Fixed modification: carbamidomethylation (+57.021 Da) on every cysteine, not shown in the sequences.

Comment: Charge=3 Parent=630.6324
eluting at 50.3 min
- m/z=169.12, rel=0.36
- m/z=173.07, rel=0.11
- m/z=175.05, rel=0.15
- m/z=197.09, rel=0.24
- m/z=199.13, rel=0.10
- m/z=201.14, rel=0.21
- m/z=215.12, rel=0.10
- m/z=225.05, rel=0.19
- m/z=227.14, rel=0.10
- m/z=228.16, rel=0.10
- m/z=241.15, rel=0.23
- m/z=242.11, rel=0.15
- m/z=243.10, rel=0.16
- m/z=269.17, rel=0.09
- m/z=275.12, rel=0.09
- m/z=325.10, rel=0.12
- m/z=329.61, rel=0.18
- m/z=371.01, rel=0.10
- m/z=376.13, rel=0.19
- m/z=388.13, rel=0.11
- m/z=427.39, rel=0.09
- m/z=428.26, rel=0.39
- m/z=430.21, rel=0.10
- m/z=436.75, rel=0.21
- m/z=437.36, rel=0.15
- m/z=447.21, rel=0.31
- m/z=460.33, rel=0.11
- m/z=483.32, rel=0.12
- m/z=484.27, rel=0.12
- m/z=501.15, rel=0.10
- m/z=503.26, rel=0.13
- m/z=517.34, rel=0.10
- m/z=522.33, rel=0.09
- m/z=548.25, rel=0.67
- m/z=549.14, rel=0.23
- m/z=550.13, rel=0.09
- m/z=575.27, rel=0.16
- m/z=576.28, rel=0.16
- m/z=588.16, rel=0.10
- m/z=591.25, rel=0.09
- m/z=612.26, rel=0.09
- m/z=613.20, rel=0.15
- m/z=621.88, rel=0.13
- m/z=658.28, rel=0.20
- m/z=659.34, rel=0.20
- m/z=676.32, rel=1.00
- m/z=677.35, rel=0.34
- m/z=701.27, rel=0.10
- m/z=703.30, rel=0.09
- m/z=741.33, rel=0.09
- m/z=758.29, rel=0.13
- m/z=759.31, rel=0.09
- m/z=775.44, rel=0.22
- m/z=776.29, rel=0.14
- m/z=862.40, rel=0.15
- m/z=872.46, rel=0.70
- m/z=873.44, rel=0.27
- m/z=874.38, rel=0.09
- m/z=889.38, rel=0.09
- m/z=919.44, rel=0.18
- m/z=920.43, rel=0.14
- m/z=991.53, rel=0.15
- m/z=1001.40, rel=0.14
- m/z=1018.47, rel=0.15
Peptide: AELNCLGMEPVQTANSR
Assignment confidence: 0.99
Formula: C76H128N24O28S2 | Monoisotopic mass: 1888.8771 Da | Mass error: -0.9 ppm | Matched intensity: 55% | Bond coverage: 13 of 16 | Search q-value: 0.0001 | Protein's organism: Homo sapiens | Neutral mass: 1888.875 Da | Order not fixed by the main ion series: A1-E2, L3-N4, N15-S16
Peaks accounted for: y6 676.32; y8 872.46; y5 548.25; b4 428.26; y6 iso1 677.35; y4 447.21; y8 iso1 873.44; y5 iso1 549.14; y7 775.44; y8++ 436.75; b2 201.14; y6-NH3 659.34; y6-H2O 658.28; y3 376.13; y1 175.05; b9 1018.47; y9 or b9-NH3 1001.40; y7 iso1 776.29; b7 758.29; a2 173.07; y4-NH3 430.21; b6 701.27; b5 588.16; b8 889.38; b7-NH3 741.33

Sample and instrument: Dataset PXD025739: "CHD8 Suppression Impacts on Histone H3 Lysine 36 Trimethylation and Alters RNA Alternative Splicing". The analysed material came from Homo sapiens. Conditions of this sample: strain: iPSC-derived neural progenitor line GM8330-8; material: nuclear fraction; treatment: CHD8 immunoprecipitation (antibody NB100-60417, N-terminal); extract: co-immunoprecipitate, in-gel trypsin digest. Proteins were subjected to digestion with trypsin. The instrument was Orbitrap Fusion, and the fragmentation method was HCD. The fragment scans are low resolution (about ±0.5 m/z).